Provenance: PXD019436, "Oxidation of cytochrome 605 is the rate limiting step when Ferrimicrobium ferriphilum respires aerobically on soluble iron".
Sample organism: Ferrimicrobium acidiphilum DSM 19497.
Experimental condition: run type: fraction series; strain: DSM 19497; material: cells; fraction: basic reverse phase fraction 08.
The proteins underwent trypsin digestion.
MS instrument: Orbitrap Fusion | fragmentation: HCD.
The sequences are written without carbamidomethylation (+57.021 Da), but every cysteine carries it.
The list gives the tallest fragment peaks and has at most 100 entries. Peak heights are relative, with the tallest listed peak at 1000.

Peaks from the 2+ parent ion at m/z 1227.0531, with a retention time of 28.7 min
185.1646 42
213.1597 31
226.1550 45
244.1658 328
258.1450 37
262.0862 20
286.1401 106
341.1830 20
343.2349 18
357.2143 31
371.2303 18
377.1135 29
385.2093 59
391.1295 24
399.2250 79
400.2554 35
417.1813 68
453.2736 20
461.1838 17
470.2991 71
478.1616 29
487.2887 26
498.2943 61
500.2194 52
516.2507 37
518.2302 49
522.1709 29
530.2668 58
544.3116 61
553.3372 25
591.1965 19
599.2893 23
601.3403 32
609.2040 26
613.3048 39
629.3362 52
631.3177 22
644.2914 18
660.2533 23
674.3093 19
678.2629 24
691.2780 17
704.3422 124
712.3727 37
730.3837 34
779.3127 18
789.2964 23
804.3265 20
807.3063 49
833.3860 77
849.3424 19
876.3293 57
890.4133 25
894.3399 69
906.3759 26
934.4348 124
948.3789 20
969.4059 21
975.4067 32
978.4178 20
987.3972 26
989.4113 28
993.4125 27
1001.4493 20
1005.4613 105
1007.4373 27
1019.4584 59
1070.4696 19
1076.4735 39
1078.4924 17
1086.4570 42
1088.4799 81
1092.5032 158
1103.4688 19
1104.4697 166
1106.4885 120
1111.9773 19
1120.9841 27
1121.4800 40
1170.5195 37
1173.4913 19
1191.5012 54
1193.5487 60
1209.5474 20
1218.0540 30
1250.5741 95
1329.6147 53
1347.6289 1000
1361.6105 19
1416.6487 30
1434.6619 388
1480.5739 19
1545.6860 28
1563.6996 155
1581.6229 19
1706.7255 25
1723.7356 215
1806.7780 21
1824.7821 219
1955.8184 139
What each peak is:
y14 1347.6289
y15 1434.6619
y2 244.1658
y18 1824.7821
y17 1723.7356
y11 1092.5032
y16 1563.6996
y19 1955.8184
y7 704.3422
y9 934.4348
b10 1106.4885
internal-N[+0.9840]GI 286.1401
y10 1005.4613
y13 1250.5741
b10-H2O 1088.4799
y8 833.3860
a5 470.2991
internal-N[+0.9840]GIM 417.1813
b5 498.2943
y6 544.3116
y12 1193.5487
b9 1019.4584
b4 385.2093
y14-H2O 1329.6147
b6 629.3362
y2-H2O 226.1550
a2 185.1646
y22²⁺ 13C 1121.4800
y23²⁺ 1170.5195
b7-H2O 712.3727
y4 400.2554
b7 730.3837
a6 601.3403
b2 213.1597
a4 357.2143
y15-H2O 1416.6487
precursor-H2O²⁺ 1218.0540
internal-TCES 478.1616
internal-CES 377.1135
internal-MTCE 522.1709
y16-H2O 1545.6860
y22²⁺ 1120.9841
y5 487.2887
b8 890.4133
internal-TCE 391.1295
y18-H2O 1806.7780
y19-H2O²⁺ 969.4059
internal-SGVP 341.1830
y19²⁺ 978.4178
b9-H2O 1001.4493
internal-TC 262.0862
y22-H2O²⁺ 1111.9773
y14²⁺ 674.3093
b13 1361.6105
y3 343.2349
a10 1078.4924
Best match: IVN[+0.9840]GIMTCESPGTSATECGSGVPK (secure, 98%)
Mods: deamidation on N3
Elemental formula: C99H165N27O39S3
Calculated mass: 2452.0920 Da
Precursor mass error: -0.1 ppm
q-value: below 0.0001
Measured neutral mass: 2452.092 Da
Order taken from the database: N3-G4, P23-K24